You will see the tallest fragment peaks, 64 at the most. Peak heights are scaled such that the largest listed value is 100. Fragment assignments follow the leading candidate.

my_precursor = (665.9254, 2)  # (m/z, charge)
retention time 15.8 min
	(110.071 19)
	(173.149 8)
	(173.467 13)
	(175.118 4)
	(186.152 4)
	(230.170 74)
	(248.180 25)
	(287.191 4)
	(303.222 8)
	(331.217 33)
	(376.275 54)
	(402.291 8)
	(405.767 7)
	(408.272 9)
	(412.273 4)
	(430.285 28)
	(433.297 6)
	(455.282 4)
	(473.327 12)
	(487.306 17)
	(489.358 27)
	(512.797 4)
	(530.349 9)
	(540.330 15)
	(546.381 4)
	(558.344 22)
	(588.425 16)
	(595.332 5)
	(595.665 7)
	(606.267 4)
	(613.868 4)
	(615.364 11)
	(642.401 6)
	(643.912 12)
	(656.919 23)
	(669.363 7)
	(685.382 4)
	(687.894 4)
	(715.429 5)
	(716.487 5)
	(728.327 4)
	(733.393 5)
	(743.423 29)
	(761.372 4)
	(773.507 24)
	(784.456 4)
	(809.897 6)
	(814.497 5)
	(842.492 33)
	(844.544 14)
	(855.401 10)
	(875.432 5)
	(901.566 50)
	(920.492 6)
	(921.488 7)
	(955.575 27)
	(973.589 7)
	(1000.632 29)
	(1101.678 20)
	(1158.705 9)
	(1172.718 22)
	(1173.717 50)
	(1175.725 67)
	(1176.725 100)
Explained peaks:
230.170,tag ion
303.222,a1
331.217,b1
376.275,y1
402.291,a2
412.273,b2-18
430.285,b2
487.306,b3
489.358,y2
530.349,a4
540.330,b4-18
558.344,b4
588.425,y3
615.364,b5
656.919,p-18^2
715.429,a6
716.487,y4
743.423,b6
773.507,y5
814.497,a7
842.492,b7
844.544,y6
901.566,y7
955.575,b8
1000.632,y8
Candidates, best first:
#1 [+229.1629]-TVGAGQVIK[+229.1629] (99%)
Mods: a TMT 6/10/11-plex tag on the N-terminus and a TMT 6/10/11-plex tag on K9; Formula: C54[13C]8H109N13[15N]2O16; Theoretical neutral mass: 1329.8386 Da; Error: -1.8 ppm; Matched intensity: 53%; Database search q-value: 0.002; From protein: peptidylprolyl isomerase (CTHT_0068320, G0SH14); Protein positions: 56-64; Organism: Chaetomium thermophilum; Termini: one end was not made by the enzyme; Order not fixed by the main ion series: none

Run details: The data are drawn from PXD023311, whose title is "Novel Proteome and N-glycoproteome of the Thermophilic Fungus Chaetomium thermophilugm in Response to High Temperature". The origin of the sample is Thermochaetoides thermophila. Recorded for this sample: strain: CGMCC 3.17990; material: mycelium; medium: CCM medium; time: 3 days growth; temperature: 30, 50 and 55 °C mixed in one TMT set; fraction: 16. Protein cleavage by trypsin. Spectra were acquired by HCD fragmentation; the instrument was Q Exactive Plus.